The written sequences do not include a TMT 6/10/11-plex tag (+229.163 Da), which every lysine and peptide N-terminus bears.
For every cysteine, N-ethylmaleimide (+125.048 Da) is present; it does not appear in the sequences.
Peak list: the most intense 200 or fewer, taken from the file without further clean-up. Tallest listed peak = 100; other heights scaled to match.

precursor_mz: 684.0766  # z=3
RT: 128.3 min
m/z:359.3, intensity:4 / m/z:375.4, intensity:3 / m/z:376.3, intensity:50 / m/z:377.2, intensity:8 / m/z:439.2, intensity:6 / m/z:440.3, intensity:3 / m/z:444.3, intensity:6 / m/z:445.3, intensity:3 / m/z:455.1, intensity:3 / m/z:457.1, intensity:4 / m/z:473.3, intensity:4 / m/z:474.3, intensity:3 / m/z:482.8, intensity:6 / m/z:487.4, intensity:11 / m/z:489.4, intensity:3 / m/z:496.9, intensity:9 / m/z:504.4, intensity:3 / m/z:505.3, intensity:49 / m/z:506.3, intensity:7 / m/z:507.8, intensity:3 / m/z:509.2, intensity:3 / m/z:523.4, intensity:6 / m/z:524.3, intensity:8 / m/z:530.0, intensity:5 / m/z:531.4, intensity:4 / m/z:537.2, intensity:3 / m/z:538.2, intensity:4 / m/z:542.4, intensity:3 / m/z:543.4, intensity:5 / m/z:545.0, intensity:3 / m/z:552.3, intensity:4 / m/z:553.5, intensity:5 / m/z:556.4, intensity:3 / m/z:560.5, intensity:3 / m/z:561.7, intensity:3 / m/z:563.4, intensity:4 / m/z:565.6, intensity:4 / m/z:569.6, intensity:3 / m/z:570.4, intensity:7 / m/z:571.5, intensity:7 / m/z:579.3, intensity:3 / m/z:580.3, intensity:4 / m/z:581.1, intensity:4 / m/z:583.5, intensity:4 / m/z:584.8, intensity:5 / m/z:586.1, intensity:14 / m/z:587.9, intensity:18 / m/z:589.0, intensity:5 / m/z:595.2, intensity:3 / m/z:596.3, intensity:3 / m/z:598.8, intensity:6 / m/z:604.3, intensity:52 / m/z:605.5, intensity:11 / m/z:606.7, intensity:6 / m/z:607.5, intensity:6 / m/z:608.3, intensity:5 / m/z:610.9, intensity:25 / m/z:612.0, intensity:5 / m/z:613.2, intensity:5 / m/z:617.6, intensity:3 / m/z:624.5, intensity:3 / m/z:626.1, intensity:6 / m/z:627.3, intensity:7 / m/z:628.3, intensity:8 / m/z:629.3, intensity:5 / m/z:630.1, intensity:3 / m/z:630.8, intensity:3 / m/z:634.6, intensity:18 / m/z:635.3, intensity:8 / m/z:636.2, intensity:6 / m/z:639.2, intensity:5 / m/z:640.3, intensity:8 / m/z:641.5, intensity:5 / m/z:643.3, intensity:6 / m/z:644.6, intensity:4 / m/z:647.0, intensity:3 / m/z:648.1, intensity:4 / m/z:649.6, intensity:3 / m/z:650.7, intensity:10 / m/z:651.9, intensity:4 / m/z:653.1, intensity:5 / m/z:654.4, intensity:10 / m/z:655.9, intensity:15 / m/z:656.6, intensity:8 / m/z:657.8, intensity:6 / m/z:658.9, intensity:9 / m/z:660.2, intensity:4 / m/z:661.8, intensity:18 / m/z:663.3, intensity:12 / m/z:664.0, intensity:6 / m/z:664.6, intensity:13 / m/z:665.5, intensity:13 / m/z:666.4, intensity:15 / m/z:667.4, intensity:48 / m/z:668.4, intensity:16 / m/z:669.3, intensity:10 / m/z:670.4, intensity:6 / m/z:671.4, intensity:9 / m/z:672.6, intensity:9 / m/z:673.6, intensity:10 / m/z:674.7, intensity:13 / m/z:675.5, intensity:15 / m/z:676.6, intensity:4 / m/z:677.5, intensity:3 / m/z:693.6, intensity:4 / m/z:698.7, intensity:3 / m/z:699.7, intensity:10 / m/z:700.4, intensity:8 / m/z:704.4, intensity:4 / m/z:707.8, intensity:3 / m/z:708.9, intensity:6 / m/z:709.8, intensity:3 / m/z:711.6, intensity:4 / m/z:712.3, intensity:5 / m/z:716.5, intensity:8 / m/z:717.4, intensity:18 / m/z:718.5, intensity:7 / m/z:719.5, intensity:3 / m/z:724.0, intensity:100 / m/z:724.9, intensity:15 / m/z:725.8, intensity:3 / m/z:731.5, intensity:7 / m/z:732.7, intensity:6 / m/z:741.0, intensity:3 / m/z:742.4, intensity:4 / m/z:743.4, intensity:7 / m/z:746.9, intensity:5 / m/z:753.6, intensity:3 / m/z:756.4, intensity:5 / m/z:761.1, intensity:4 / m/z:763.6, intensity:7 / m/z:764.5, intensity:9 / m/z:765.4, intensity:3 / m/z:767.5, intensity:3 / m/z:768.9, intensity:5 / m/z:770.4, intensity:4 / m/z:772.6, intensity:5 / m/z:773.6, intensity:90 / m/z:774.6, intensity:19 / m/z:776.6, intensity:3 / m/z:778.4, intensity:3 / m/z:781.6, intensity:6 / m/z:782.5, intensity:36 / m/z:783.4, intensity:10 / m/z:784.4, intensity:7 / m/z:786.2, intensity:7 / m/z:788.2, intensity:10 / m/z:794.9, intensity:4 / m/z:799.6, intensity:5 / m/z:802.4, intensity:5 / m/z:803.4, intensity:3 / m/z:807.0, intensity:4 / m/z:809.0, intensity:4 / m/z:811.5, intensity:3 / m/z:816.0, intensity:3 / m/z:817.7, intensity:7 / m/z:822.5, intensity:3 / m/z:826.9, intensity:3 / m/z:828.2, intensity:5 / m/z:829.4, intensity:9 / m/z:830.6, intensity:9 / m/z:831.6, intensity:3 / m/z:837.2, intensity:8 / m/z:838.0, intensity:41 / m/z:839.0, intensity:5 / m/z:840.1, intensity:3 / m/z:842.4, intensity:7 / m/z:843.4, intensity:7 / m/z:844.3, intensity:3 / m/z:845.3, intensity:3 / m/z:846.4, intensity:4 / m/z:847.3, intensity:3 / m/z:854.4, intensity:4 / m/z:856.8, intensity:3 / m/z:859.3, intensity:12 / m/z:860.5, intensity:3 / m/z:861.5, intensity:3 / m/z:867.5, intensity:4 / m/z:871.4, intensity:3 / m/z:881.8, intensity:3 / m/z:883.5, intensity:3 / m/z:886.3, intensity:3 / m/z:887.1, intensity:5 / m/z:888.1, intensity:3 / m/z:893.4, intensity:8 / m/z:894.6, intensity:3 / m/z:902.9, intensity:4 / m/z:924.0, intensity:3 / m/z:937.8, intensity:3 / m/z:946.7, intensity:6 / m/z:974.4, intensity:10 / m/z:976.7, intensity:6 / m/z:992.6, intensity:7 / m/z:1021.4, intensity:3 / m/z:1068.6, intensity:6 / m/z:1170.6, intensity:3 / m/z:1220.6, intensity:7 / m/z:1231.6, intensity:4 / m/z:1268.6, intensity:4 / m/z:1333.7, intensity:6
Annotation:
  376.3 y1+ +K
  505.3 y2+ +E
  604.3 y3+ +V
  717.4 y4+ +I
  635.3 y8++
  444.3 b2+ +DV
  654.4 b4+ +PL
  782.5 b6+ +GA
  992.6 b8+ +PL
  496.9 b8++
  610.9 b9++ +C
  1333.7 b10+ +I
  667.4 b10++
  724.0 b11++ +I
  773.6 b12++ +V
  838.0 b13++ +E
  764.5 b6-H2O+ or b12-H2O++
  377.2 y1+ iso1
  506.3 y2+ iso1
  605.5 y3+ iso1
  718.5 y4+ iso1
  783.4 b6+ iso1
Suggested sequence: DVPLGAPLCIIVEK (confident, 99%)
Theoretical neutral mass: 2049.1950 Da; Share of listed intensity explained: 37%; Cleavages seen: 9 of 13; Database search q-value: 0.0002; From protein: Dihydrolipoyllysine-residue acetyltransferase component of pyruvate dehydrogenase complex, mitochondrial (Dlat, Q8BMF4); Protein positions: 282-295; Order not shown by the fragments: D1-V2, P3-L4, G5-A6, P7-L8

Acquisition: organism=Mus musculus. Digestion: trypsin. MS/MS on LTQ Orbitrap Velos, fragmentation by CID. Fragment tolerance: 0.5 m/z.